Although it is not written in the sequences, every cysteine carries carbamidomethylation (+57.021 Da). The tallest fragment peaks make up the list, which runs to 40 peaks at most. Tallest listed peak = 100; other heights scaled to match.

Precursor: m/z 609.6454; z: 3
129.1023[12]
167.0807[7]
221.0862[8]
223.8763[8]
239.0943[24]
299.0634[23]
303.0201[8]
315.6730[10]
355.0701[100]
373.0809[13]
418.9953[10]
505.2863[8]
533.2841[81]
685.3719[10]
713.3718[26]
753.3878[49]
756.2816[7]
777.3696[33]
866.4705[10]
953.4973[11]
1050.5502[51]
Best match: FRGTAPM(ox)PSIGYGSNKK (confidence 90%)
PTMs: oxidation on M7
Monoisotopic mass: 1825.9145 Da
Error: -0.1 ppm
Observed mass: 1825.914 Da
Order taken from the database: F1-A5, G11-K17
What each peak is: 129.1023: y1-H2O; 315.6730: b6++; 505.2863: a5; 533.2841: b5; 713.3718: b7-CH4SO; 753.3878: y7; 777.3696: b7; 866.4705: y8; 953.4973: y9; 1050.5502: y10

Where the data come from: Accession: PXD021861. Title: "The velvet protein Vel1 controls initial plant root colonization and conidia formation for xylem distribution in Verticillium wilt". The material is from Verticillium dahliae JR2. The sample: strain: JR2; material: mycelium; medium: potato dextrose medium; time: 72 h growth; extract: GFP-Trap affinity pull-down. Peptides were produced with trypsin as the protease. Spectrometer: Q Exactive HF. Fragment m/z values are singly charged equivalents where a charge could be assigned, and as recorded otherwise.